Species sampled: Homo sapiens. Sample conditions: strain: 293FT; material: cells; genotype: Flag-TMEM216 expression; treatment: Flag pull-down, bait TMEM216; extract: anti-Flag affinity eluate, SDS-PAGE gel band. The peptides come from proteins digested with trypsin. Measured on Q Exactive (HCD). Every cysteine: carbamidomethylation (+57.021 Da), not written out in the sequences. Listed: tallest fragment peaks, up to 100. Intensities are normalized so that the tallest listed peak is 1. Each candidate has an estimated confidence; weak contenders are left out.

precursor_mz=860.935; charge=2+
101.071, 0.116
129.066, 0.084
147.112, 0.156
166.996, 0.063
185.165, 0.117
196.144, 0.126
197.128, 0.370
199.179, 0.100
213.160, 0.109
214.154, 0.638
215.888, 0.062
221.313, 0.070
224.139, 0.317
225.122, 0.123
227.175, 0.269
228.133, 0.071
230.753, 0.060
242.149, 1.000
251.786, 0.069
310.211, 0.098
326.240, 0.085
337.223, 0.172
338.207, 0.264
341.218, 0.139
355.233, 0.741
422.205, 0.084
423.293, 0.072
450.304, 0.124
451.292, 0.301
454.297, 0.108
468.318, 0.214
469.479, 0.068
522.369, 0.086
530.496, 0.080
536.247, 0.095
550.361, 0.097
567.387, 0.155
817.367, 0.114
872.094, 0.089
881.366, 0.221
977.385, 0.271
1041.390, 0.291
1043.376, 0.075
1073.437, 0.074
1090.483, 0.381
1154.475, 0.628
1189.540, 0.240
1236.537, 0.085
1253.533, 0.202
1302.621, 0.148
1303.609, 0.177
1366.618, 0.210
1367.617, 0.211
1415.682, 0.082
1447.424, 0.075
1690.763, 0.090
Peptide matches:
  QLILVLCSEENM(ox)QK - near certain
Modified residues: oxidation on M12; Chemical formula: C72H125N19O25S2; Calculated mass: 1719.8535 Da; Intensity explained: 74%; Cleavages seen: 9 of 13; Source protein: Leucine-rich PPR motif-containing protein, mitochondrial (LRPPRC, P42704); Organism: Homo sapiens
Explained peaks:
ion	m/z
y1	147.112
y3	422.205
y4	536.247
y7	881.366
y8	1041.390
y9	1154.475
y10	1253.533
y11	1366.618
b2	242.149
b3	355.233
b4	468.318
b5	567.387
y7-CH4SO	817.367
y9-CH4SO	1090.483
y10-CH4SO	1189.540
y10-NH3	1236.537
b2-H2O	224.139
b2-NH3	225.122
b3-H2O	337.223
b3-NH3	338.207
b4-H2O	450.304
b4-NH3	451.292
b5-NH3	550.361
a1	101.071
a2	214.154
internal LV-CO	185.165
internal LI-CO	199.179
internal LV	213.160
internal LI	227.175
internal ILV	326.240
y11 isotope	1367.617